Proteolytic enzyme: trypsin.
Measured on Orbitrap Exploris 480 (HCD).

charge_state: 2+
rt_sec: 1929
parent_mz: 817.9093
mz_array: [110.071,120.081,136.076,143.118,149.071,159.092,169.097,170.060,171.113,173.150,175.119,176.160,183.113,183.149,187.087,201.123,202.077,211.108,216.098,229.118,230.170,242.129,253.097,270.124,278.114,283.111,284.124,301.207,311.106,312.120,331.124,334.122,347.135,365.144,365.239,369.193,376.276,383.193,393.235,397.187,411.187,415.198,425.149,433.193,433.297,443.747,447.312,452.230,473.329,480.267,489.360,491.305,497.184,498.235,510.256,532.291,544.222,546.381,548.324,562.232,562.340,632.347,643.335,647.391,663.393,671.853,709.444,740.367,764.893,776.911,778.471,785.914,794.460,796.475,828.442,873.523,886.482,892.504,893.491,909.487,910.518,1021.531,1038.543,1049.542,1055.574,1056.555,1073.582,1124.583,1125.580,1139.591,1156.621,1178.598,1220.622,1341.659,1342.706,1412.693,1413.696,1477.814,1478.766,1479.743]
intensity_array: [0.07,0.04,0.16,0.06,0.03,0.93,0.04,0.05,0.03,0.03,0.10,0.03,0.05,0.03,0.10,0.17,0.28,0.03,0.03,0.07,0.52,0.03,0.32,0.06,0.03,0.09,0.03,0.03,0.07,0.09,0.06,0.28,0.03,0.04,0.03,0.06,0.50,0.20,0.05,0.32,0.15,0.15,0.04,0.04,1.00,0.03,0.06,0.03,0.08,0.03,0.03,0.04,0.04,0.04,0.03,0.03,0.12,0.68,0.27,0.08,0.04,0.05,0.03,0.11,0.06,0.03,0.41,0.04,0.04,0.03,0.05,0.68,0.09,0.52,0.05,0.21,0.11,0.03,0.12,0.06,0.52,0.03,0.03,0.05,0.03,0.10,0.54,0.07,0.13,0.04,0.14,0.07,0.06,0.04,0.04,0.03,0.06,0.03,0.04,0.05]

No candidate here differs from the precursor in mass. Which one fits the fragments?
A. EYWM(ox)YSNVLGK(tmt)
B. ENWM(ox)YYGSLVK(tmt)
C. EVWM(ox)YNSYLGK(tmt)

Option C. b and y ions matched in the spectrum: 6 for A, 1 for B and 11 for C.

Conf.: 99%
Interpreted peaks: {"y2+": 433.297, "immonium W": 159.092, "y3+": 546.381, "y7+": 1073.582, "y6+": 910.518, "whole tag": 230.170, "y5+": 796.475, "y1+": 376.276, "y4+": 709.444, "b3-H2O+": 397.187, "internal-WM(ox)": 334.122, "a2+": 201.123, "immonium Y": 136.076, "b3+": 415.198, "y8-CH4SO+": 1156.621, "b4-H2O+": 544.222, "y6-NH3+": 893.491, "y7-NH3+": 1056.555, "internal-M(ox)Y-CO": 283.111, "b4+": 562.232, "b2+": 229.118, "internal-M(ox)Y": 311.106, "internal-LG-CO": 143.118, "y8+": 1220.622, "y5-H2O+": 778.471, "internal-VWM(ox)": 433.193, "internal-YNS": 365.144, "internal-WM(ox)Y": 497.184, "internal-M(ox)YN": 425.149, "y9-CH4SO+": 1342.706, "b4-CH4SO+": 498.235, "y6-H2O+": 892.504, "internal-YNS-H2O": 347.135, "y7-H2O+": 1055.574, "internal-LG": 171.113, "internal-YN": 278.114, "b2-H2O+": 211.108}